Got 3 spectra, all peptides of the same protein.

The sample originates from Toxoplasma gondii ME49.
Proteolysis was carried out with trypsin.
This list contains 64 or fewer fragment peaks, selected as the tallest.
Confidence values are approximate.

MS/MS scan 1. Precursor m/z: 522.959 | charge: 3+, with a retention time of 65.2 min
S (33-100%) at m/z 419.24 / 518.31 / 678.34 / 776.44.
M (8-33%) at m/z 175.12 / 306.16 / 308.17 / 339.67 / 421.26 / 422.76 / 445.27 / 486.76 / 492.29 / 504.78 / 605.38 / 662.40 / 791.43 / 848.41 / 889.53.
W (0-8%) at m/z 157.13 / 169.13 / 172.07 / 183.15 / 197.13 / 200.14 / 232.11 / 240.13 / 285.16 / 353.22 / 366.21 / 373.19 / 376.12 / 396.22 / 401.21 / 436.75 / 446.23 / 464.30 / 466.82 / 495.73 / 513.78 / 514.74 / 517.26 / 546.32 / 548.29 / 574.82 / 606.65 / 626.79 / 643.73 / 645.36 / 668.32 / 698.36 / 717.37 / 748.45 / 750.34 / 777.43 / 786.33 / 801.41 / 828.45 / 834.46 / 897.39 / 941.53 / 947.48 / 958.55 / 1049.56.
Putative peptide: AVHIALGNLC[Carbamidomethyl]VLMR 99%
Labelled peaks:
172.07 → int GN
175.12 → y1+
285.16 → int LGN
306.16 → y2+
308.17 → b3+
339.67 → y5++
373.19 → int LC[Carbamidomethyl]V
396.22 → y6++
419.24 → y3+
421.26 → b4+
436.75 → b9-NH3++
445.27 → b9++
464.30 → a5+
492.29 → b5+
518.31 → y4+
574.82 → b11++
605.38 → b6+
662.40 → b7+
678.34 → y5+
748.45 → a8+
776.44 → b8+
791.43 → y6+
889.53 → b9+
1049.56 → b10+

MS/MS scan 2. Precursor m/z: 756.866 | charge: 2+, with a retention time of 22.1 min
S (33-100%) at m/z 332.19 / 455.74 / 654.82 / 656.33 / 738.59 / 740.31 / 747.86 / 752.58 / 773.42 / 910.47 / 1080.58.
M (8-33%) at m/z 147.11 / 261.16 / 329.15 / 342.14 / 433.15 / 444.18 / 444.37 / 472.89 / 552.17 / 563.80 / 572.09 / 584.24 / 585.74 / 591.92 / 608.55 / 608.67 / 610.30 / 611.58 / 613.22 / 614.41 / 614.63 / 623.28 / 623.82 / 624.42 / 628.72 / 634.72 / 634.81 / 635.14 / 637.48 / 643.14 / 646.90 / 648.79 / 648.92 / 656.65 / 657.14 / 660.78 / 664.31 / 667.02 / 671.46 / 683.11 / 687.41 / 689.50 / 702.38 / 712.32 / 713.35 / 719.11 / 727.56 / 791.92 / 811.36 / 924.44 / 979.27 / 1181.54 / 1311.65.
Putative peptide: SNC[Carbamidomethyl]AGLHALQEAGGK 99%
Labelled peaks:
147.11 → y1+
261.16 → y3+
332.19 → y4+
433.15 → b4+
455.74 → y9++
656.33 → y13++
702.38 → y7+
712.32 → a7+
713.35 → y14++
740.31 → b7+
747.86 → p-H2O++
773.42 → y8+
811.36 → b8+
910.47 → y9+
924.44 → b9+
1080.58 → y11+
1181.54 → b11+
1311.65 → y13+

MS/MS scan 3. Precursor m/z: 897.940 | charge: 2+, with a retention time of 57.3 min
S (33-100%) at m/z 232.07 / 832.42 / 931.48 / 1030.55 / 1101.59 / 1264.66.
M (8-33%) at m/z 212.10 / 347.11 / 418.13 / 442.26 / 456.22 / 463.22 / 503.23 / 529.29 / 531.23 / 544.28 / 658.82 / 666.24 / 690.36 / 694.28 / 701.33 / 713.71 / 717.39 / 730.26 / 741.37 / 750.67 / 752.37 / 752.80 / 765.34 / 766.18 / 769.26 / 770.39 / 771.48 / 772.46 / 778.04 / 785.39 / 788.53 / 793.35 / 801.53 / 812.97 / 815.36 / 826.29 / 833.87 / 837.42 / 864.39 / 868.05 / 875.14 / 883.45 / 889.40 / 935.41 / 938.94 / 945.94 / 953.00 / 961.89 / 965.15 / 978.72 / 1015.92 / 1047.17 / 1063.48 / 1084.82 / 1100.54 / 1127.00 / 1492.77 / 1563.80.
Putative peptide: AC[Carbamidomethyl]ADLYAVVDTSSPGLR 99%
Labelled peaks:
232.07 → b2+
418.13 → b4+
463.22 → int ADLY
694.28 → b6+
717.39 → y7+
832.42 → y8+
864.39 → b8+
931.48 → y9+
1030.55 → y10+
1101.59 → y11+
1264.66 → y12+
1492.77 → y14+
1563.80 → y15+

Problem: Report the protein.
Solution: KH domain protein (TGME49_280370, S8GMW2).

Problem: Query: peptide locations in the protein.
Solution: ACADLYAVVDTSSPGLR (513-529), SNCAGLHALQEAGGK (552-566), AVHIALGNLCVLMR (567-580).

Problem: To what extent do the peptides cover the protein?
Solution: The sequence coverage is 46 of 665 residues, equal to 7%.